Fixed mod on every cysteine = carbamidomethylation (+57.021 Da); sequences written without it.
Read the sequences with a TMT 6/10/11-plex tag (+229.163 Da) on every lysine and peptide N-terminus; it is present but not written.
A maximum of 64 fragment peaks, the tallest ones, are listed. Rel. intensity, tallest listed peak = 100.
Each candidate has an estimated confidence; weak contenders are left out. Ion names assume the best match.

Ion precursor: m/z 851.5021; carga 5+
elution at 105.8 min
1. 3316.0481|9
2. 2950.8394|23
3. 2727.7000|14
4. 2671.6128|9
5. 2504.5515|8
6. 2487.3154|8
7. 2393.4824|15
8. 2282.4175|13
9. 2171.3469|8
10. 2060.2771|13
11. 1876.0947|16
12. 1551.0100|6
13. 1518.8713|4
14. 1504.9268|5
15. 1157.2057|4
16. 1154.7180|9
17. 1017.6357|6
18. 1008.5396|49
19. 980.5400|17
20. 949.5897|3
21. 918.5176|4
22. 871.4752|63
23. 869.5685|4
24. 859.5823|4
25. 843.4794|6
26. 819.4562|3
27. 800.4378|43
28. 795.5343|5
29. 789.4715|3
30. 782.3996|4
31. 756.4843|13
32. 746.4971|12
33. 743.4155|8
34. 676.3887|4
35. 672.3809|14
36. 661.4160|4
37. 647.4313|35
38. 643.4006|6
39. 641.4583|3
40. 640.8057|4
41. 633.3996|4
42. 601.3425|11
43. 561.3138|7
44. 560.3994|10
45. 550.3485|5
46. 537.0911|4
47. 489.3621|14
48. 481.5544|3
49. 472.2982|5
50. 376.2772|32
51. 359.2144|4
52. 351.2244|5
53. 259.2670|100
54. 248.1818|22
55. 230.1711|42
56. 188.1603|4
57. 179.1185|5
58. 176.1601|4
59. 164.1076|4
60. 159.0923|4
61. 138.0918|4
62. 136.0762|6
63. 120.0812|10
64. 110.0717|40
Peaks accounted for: 376.2772 y1 +K | 489.3621 y2 +L | 560.3994 y3 +A | 647.4313 y4 +S | 746.4971 y5 +V | 859.5823 y6 +L | 1518.8713 y12 | 359.2144 b1 +E | 472.2982 b2 +L | 601.3425 b3 +E | 672.3809 b4 +A | 743.4155 b5 +A | 800.4378 b6 +G | 871.4752 b7 +A | 1008.5396 b8 +H | 561.3138 b9++ +I | 2671.6128 b20-CH4SO | 843.4794 a7 | 980.5400 a8 | 641.4583 internal LGIK | 643.4006 internal GIKD | 110.0717 imm(H) | 136.0762 imm(Y) | 230.1711 whole tag
Assignment: ELEAAGAHILGIKDM(ox)AGLLKPQAAYELVSALK
Match probability: 99%
Also possible: none
Chemical formula: C182[13C]16H330N42[15N]4O53S; Explained intensity: 53%; Bond coverage: 16 of 31; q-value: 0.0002; From protein: Pyruvate carboxylase (pyc, Q9KWU4); Location: 700-731; Organism: Bacillus subtilis; Measured neutral mass: 4252.474 Da; Stretches of unproven order: L10-K20, P21-E26

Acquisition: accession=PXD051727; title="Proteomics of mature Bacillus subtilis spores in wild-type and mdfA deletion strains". The sample is from Bacillus subtilis PY79. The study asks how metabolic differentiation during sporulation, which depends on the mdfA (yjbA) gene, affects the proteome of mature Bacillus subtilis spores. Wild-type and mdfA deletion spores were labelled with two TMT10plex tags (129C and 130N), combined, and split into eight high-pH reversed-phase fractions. Sample conditions: strain: PY79; material: mature spores; extract: high pH reversed-phase peptide fraction; fraction: 7. Cleaved with trypsin. Instrument of acquisition: Orbitrap Fusion.